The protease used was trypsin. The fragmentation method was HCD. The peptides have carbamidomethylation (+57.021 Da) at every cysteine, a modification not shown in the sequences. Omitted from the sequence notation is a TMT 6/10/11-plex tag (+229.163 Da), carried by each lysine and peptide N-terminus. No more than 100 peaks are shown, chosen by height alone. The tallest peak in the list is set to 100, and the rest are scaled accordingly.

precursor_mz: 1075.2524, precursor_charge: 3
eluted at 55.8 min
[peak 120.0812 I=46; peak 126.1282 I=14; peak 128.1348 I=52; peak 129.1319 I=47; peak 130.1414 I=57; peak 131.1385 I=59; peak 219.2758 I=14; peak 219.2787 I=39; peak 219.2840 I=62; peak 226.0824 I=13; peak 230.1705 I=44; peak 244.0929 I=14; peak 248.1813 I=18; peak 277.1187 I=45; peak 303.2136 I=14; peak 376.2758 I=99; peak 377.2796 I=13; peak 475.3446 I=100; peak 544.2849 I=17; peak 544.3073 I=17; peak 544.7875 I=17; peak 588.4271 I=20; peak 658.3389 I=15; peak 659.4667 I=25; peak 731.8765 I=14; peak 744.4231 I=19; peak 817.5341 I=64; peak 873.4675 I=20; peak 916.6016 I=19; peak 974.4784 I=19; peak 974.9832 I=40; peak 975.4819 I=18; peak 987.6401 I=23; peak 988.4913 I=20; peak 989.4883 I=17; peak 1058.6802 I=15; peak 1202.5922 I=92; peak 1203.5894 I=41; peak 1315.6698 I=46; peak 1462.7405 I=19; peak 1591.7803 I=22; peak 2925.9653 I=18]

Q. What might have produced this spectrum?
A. AGWSLEDVDIFEINEAFAAVSAAIVK - very high, 99%

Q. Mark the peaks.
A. {"120.0812": "Imm-F", "126.1282": "tag reporter", "128.1348": "tag reporter", "129.1319": "tag reporter", "130.1414": "tag reporter", "131.1385": "tag reporter", "226.0824": "NE-H2O internal", "230.1705": "intact tag", "244.0929": "NE internal", "277.1187": "FE internal", "376.2758": "y(1)", "377.2796": "y(1) isotope", "475.3446": "y(2)", "544.3073": "b(3)", "588.4271": "y(3)", "659.4667": "y(4)", "744.4231": "b(5)", "817.5341": "y(6)", "873.4675": "b(6)", "916.6016": "y(7)", "987.6401": "y(8)", "988.4913": "b(7)", "989.4883": "b(7) isotope", "1058.6802": "y(9)", "1202.5922": "b(9)", "1203.5894": "b(9) isotope", "1315.6698": "b(10)", "1462.7405": "b(11)", "1591.7803": "b(12)"}